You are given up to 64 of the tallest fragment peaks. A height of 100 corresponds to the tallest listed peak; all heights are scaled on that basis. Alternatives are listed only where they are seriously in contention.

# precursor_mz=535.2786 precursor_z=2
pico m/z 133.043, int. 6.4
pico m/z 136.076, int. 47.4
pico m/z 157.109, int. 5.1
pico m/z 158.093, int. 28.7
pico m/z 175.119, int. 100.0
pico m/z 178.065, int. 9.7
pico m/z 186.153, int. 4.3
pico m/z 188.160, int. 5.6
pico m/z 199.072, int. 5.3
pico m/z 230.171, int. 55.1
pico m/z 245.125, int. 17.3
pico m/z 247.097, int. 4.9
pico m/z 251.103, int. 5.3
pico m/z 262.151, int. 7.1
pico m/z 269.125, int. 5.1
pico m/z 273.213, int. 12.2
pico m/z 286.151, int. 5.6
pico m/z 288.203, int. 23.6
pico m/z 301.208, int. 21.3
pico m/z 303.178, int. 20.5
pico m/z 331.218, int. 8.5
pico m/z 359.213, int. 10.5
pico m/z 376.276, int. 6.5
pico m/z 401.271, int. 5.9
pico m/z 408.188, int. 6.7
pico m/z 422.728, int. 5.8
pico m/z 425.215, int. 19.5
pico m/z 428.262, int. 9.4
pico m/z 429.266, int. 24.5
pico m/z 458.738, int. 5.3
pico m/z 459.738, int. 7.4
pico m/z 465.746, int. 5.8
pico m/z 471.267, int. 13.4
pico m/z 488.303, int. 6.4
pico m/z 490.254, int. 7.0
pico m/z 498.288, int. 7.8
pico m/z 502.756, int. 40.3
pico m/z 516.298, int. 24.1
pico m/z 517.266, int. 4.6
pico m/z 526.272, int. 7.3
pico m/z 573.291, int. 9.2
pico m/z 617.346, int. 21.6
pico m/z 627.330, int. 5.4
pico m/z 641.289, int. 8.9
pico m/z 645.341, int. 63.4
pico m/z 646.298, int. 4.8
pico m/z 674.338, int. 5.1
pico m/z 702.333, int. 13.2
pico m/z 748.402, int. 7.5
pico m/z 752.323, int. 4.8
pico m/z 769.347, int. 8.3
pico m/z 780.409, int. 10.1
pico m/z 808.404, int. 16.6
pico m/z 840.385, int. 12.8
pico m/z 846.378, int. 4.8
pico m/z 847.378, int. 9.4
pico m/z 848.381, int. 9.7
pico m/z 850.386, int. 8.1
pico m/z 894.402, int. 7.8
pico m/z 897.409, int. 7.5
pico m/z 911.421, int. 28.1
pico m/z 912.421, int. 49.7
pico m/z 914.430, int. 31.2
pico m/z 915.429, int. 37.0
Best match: [TMT6plex]-AQSEYSR - secure, 99%
Mods: a TMT 6/10/11-plex tag on the N-terminus; Formula: C42[13C]4H73N12[15N]O16; Monoisotopic mass: 1068.5403 Da; Matched intensity: 54%; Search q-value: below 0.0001; Source protein: Spectrin beta chain (Sptbn2, Q68FG2); Protein's organism: Mus musculus; Measured neutral mass: 1068.543 Da
Peak identities: imm. Y 136.076, y1-H2O 157.109, y1-NH3 158.093, y1 175.119, cleaved tag 230.171, y2-NH3 245.125, int YS 251.103, y2 262.151, a1 273.213, b1 301.208, a2 401.271, y3-NH3 408.188, y3 425.215, b2 429.266, a3 488.303, b3-H2O 498.288, b3 516.298, precursor-H2O++ 526.272, a4 617.346, b4-H2O 627.330, y5 641.289, b4 645.341, y6-NH3 752.323, y6 769.347, a5 780.409, b5 808.404

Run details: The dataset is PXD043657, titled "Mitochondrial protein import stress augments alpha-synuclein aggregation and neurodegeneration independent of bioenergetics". Taxon: Mus musculus. Conditions of this sample: material: spinal cord, Triton X-100 insoluble fraction; extract: 0.5% Triton X-100 insoluble fraction. Protein cleavage by trypsin. MS/MS acquired on Orbitrap Fusion Lumos.